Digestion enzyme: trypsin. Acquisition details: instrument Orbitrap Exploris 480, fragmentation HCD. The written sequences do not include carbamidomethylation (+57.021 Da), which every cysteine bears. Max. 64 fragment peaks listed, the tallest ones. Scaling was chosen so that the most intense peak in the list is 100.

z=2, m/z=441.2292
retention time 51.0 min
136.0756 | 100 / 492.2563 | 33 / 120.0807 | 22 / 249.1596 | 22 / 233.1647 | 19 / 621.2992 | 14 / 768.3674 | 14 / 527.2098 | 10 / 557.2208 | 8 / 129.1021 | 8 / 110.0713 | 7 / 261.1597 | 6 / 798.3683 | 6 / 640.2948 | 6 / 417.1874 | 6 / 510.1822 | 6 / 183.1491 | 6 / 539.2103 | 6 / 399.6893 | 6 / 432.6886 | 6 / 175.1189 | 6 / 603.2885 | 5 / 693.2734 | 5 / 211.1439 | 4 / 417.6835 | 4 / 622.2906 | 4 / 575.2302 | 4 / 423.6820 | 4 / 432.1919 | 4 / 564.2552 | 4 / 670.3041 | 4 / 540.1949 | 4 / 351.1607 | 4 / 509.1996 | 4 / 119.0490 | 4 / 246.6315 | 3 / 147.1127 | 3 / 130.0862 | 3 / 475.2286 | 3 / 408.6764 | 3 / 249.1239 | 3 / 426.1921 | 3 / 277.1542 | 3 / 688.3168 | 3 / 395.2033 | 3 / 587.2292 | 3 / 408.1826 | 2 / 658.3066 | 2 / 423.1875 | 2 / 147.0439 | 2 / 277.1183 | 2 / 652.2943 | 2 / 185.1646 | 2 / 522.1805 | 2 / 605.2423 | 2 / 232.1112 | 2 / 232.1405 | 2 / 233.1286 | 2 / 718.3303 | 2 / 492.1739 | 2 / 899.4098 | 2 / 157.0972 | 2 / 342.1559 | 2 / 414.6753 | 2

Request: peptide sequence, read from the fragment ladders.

Precursor m/z 441.2292 at 2+ works out to 880.444 Da neutral mass.

The y series goes from the C-terminus, and its starting value is water plus a proton (19.018):
y1 175.1189: +156.1011 = R
y2 232.1405: +57.0216 = G
y3 395.2033: +163.0628 = Y
y4 492.2563: +97.0530 = P
y5 621.2992: +129.0429 = E
y6 768.3674: +147.0682 = F
End of the y ladder to MH+: 113.08 = L/I

Answer: the peptide is IFEPYGR, with calculated mass 880.444 Da. Telling L from I takes more than these masses.

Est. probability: 99%
Annotated peaks:
120.0807  imm. F
136.0756  imm. Y
175.1189  y1
232.1405  y2
233.1647  a2
246.6315  y4++
249.1239  FE-CO internal
261.1597  b2
277.1183  FE internal
395.2033  y3
475.2286  y4-NH3
492.2563  y4
603.2885  y5-H2O
621.2992  y5
768.3674  y6